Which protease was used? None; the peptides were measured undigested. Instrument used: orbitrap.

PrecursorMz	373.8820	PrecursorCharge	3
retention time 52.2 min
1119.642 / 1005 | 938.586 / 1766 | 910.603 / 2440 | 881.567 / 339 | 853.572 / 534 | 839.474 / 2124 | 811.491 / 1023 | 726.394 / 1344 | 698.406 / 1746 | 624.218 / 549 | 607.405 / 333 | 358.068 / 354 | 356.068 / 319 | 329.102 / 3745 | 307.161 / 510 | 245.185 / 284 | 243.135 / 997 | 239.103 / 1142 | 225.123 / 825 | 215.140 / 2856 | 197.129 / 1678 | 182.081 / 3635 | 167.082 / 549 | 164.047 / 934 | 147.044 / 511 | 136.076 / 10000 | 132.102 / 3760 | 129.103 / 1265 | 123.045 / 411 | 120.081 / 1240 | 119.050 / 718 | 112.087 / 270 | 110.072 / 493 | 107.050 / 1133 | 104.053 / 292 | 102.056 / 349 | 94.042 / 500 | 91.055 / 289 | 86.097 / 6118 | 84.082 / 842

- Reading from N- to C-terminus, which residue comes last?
  Tyrosine, i.e. Y.

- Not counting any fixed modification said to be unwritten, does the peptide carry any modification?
  No reportable modification.

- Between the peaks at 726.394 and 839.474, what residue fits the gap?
  The distance between the peaks is 113.080, which fits the residue mass of leucine or isoleucine (L/I), 113.084.

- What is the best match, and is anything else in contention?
  RRDGQILVY
Certainty: 0.99

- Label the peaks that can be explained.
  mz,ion
182.081,y1
243.135,b4++
307.161,b5++
726.394,b6
839.474,b7
698.406,a6
811.491,a7
86.097,imm. L/I
112.087,imm. R-NH3
136.076,imm. Y

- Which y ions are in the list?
  y1.